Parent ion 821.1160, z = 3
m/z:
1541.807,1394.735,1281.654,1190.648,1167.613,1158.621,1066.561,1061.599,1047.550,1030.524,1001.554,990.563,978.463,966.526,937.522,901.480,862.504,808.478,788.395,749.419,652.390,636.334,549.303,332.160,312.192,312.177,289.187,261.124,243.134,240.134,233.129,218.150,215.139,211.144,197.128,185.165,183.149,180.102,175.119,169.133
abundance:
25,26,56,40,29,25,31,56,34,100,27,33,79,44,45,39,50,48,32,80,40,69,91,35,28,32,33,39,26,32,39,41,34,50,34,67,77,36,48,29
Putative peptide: M(+15.99)LIREELEKLEAQILSPYAAK
Estimated confidence: high, 99%
PTMs: oxidation on M1; Elemental formula: C110H185N27O34S; Calculated mass: 2460.3298 Da; Precursor error: -1.5 ppm; Bond coverage: 15 of 20; Protein: Deoxyguanosinetriphosphate triphosphohydrolase-like protein (Cthe_0897, A3DDV2); Species: Acetivibrio thermocellus; Stretches of unproven order: M1-L2, I3-R4, P17-Y18, A20-K21
Peak labels: y2 +AK at 218.15, y3 +A at 289.19, y5 +PY at 549.30, y6 +S at 636.33, y7 +L at 749.42, y8 +I at 862.50, y9 +Q at 990.56, y10 +A at 1061.60, y11 +E at 1190.65, y17^2+ at 966.53, b2 +M(+15.99)L at 261.12, b6 at 788.40, b7 +L at 901.48, b8 +E at 1030.52, b9 +K at 1158.62, b2-CH4SO at 197.13, a2 at 233.13, int. EL-CO at 215.14, int. EL at 243.13, int. PYA at 332.16

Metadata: Sample details: organism: SEM1b microbial consortium (Ruminiclostridium thermocellum, Coprothermobacter proteolyticus, Methanothermobacter thermautotrophicus and others); material: cells from culture; medium: spruce cellulose medium; time: 13 h. Proteolysis: trypsin. Acquisition: HCD on Q Exactive.